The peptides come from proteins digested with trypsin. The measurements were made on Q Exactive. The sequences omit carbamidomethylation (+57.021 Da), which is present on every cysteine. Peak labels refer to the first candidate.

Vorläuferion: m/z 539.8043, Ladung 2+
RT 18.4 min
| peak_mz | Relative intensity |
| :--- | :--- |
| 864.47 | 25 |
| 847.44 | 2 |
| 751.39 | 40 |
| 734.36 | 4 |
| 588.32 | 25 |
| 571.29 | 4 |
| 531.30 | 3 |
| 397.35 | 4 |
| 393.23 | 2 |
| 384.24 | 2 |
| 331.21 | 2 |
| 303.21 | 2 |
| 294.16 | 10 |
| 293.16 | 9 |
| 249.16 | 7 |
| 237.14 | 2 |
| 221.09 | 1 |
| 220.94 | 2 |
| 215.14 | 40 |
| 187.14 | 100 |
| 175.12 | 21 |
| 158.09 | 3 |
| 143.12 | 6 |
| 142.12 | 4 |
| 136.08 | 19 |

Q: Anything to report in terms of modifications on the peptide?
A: Modifications to report: none.

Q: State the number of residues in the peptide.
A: It has 9 residues.

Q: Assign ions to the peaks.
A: 175.12 is y1 +R | 303.21 is y2 +K | 531.30 is y4 +NN | 588.32 is y5 +G | 751.39 is y6 +Y | 864.47 is y7 +I | 215.14 is b2 +TL | 158.09 is y1-NH3 | 571.29 is y5-NH3 | 734.36 is y6-NH3 | 847.44 is y7-NH3 | 187.14 is a2 | 221.09 is int(YG) | 136.08 is immonium Y

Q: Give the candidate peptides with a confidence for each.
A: TLIYGNNKR
Probability correct: 0.99
Lower-ranked matches: none

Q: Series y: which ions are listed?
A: y1, y2, y4, y5, y6 and y7.

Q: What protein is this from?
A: Ig-like domain-containing protein (A0A5F5PSN9), residues 67 to 75 (not unique: other genes encoding it, 6).

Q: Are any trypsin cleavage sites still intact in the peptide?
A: 1; cleavage was missed after K8.